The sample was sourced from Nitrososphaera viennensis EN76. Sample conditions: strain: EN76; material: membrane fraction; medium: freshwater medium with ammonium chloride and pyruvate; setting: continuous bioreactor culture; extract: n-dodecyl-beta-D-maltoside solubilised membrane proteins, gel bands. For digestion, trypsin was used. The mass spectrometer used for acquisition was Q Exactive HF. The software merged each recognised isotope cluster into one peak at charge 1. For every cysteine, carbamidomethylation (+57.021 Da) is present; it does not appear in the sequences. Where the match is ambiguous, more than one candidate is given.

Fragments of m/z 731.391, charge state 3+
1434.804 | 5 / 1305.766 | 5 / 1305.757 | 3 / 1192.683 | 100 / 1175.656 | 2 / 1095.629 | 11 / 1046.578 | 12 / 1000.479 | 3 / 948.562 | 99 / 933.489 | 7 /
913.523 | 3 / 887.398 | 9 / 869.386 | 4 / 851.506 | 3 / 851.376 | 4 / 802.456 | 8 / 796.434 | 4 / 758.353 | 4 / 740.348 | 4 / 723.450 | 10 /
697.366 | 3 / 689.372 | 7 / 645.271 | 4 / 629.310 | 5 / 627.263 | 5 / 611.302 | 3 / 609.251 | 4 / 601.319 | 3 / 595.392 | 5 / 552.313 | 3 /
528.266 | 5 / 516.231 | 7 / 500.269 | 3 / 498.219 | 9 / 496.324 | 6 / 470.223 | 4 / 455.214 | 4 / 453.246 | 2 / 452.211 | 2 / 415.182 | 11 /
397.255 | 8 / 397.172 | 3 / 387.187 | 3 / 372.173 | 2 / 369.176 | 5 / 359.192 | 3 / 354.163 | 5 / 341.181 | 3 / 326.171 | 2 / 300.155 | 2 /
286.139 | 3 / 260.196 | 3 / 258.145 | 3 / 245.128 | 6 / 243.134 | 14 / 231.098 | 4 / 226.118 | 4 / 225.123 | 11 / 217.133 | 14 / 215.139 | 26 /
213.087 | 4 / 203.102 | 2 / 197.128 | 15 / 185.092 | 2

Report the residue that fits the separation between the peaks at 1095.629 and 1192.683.
The difference is 97.054, which corresponds to proline (P), residue mass 97.053.

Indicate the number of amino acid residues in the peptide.
19 amino acid residues.

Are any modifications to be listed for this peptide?
Yes. Modification entry: deamidation on N5.

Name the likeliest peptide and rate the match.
{"ELETN(+0.98)GIEIPFPQQVVHIK": "95%"}

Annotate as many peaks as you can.
260.196 -> y2, 397.255 -> y3, 496.324 -> y4, 595.392 -> y5, 723.450 -> y6, 851.506 -> y7, 948.562 -> y8, 1095.629 -> y9, 1192.683 -> y10, 1305.766 -> y11, 1434.804 -> y12, 243.134 -> b2, 372.173 -> b3, 645.271 -> b6, 758.353 -> b7, 887.398 -> b8, 1000.479 -> b9, 1175.656 -> y10-NH3, 225.123 -> b2-H2O, 354.163 -> b3-H2O, 455.214 -> b4-H2O, 627.263 -> b6-H2O, 740.348 -> b7-H2O, 869.386 -> b8-H2O, 215.139 -> a2, 203.102 -> ET-CO internal, 213.087 -> ET-H2O internal, 217.133 -> PF-CO internal, 226.118 -> PQ internal, 231.098 -> ET internal, 245.128 -> PF internal, 286.139 -> N(+0.98)GI internal, 300.155 -> GIE internal, 387.187 -> TN(+0.98)GI internal, 415.182 -> N(+0.98)GIE internal, 453.246 -> PQQV internal, 552.313 -> PQQVV internal, 689.372 -> PQQVVH internal, 697.366 -> PFPQQV internal